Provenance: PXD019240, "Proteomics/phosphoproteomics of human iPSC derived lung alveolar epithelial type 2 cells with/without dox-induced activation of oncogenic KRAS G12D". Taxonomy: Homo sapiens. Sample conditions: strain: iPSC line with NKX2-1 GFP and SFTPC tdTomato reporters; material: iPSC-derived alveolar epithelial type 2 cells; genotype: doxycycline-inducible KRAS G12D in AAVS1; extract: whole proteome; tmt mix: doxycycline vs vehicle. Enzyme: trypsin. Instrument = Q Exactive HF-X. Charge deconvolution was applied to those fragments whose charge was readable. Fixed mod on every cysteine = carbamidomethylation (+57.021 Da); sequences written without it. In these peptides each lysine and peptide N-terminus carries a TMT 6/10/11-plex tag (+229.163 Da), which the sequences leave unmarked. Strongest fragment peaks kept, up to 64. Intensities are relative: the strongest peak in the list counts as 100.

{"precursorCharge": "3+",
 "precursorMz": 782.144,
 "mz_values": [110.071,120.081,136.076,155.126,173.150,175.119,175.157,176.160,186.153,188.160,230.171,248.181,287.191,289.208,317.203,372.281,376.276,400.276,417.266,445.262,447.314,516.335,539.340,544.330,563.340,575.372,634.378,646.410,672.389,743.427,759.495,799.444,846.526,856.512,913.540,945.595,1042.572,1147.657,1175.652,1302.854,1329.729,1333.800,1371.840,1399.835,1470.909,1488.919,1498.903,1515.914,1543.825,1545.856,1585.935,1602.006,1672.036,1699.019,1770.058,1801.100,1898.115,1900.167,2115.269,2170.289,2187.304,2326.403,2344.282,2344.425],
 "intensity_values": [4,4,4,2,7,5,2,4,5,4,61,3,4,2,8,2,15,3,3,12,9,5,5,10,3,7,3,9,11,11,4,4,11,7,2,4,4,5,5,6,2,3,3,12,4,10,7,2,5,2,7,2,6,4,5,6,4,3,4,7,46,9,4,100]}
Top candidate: SQVQAIGEKVSLAQAK
How sure: 99%
Modifications: only the fixed ones | Elemental formula: C95[13C]12H185N24[15N]3O30 | Matched intensity: 69% | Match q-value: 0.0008 | Precursor neutral mass: 2343.410 Da | Residues whose order the peaks leave open: none
Annotated peaks: 230.171 intact tag, 289.208 a(1), 317.203 b(1), 376.276 y(1), 417.266 a(2), 445.262 b(2), 447.314 y(2), 516.335 a(3), 544.330 b(3), 575.372 y(3), 646.410 y(4), 672.389 b(4), 743.427 b(5), 759.495 y(5), 846.526 y(6), 856.512 b(6), 913.540 b(7), 945.595 y(7), 1042.572 b(8), 1302.854 y(8), 1371.840 a(9), 1399.835 b(9), 1470.909 y(10)-H2O, 1488.919 y(10), 1498.903 b(10), 1585.935 b(11), 1602.006 y(11), 1699.019 b(12), 1770.058 b(13), 1801.100 y(13), 1898.115 b(14), 1900.167 y(14), 2344.425 parent